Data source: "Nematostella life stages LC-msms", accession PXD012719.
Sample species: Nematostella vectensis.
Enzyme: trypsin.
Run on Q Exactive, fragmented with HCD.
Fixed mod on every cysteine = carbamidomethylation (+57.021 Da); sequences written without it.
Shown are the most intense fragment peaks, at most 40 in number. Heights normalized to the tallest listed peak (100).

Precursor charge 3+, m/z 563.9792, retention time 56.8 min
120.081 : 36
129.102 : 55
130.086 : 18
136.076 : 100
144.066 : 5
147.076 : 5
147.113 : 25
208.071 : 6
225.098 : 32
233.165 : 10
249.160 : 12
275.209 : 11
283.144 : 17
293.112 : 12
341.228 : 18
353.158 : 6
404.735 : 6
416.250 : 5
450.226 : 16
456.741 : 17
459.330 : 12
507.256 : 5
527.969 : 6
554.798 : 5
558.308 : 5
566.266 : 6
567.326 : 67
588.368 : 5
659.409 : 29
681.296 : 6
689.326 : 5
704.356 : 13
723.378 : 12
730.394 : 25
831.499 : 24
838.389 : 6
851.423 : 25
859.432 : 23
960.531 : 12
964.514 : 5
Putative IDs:
  RLAPEYETAAEALKK: very high
PTMs: none | Chemical formula: C75H124N20O24 | Theoretical neutral mass: 1688.9097 Da | Intensity explained: 64% | From protein: Protein disulfide-isomerase (NEMVEDRAFT_v1g218982, A7SXD7) | Organism: Nematostella vectensis | Observed mass: 1688.916 Da
Fragment assignments:
ion	m/z
y1+	147.11
y2+	275.21
y4+	459.33
y5+	588.37
y6+	659.41
y8+	831.50
y8++	416.25
y9+	960.53
b3+	341.23
b5+	567.33
b6+	730.39
b7+	859.43
y1-H2O+	129.10
y1-NH3+	130.09
b9-H2O++	507.26
prec-NH3+++	558.31
int(EY)	293.11
Y immonium	136.08